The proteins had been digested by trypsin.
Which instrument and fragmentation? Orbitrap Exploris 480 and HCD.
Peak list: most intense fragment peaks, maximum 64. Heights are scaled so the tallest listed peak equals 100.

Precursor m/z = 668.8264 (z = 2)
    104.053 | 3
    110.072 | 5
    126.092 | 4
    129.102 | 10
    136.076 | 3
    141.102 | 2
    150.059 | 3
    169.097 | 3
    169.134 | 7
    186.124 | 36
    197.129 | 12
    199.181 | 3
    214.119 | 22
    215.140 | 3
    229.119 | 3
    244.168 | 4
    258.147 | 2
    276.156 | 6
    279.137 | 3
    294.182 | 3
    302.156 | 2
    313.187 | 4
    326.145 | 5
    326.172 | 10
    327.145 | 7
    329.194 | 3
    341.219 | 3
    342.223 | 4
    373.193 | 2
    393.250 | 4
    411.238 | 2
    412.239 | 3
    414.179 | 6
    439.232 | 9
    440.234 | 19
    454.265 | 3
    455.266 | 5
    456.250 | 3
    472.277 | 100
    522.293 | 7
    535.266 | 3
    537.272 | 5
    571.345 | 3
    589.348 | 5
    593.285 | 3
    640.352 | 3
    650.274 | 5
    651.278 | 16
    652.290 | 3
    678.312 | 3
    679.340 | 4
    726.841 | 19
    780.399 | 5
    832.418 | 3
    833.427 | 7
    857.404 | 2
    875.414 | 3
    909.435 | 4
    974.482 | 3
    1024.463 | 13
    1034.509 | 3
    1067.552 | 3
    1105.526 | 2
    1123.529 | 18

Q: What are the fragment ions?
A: y1 150.059; y7 679.340; y8 780.399; y9 909.435; y10 1024.463; y11 1123.529; b2 214.119; b3 313.187; y11-H2O 1105.526; a2 186.124; M immonium 104.053

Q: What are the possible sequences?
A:
1. NVVDETGKTGSVM (near certain, 99%)

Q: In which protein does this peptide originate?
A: Iron complex transport system substrate-binding protein (SAMN02745218_00169, A0A1M4SNH1, Desulfofundulus australicus), residues 243 to 255 (not unique: other genes encoding it, 3).